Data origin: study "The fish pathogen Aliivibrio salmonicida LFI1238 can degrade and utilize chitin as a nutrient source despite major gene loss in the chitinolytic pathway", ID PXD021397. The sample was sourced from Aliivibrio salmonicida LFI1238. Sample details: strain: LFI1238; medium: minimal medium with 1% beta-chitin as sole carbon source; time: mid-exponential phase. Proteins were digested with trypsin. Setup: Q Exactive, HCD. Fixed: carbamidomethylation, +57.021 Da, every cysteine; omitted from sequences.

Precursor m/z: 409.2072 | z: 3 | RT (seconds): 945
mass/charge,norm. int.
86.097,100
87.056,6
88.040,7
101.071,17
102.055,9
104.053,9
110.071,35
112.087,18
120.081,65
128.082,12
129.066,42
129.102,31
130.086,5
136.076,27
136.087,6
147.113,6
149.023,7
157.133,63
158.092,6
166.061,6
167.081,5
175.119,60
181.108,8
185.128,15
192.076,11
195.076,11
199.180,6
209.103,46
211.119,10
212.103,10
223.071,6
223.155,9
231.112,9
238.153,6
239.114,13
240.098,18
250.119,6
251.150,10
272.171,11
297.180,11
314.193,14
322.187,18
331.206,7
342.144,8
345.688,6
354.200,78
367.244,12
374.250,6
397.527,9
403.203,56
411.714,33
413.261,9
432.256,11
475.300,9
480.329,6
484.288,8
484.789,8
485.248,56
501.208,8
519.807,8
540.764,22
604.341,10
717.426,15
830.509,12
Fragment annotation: 87.056 is Imm-N, 88.040 is Imm-D, 101.071 is a1, 112.087 is Imm-R-NH3, 120.081 is Imm-F, 136.076 is Imm-Y, 158.092 is y1-NH3, 175.119 is y1, 239.114 is b2-H2O, 240.098 is b2-NH3, 297.180 is y4 2+, 314.193 is y2-NH3, 345.688 is y5-NH3 2+, 354.200 is y5 2+, 403.203 is parent-H2O 3+, 411.714 is y6 2+, 413.261 is y3-NH3, 485.248 is y7 2+, 501.208 is b4-H2O, 540.764 is y8-NH3 2+
ID: QQFDNYVRR, very strong, 99%
Mods: none | Elemental formula: C53H80N18O16 | Precursor mass error: -0.2 ppm | Protein: ADP-L-glycero-D-manno-heptose-6-epimerase (hldD, B6EPB6) | Precursor neutral mass: 1224.600 Da | Stretches of unproven order: Y6-R8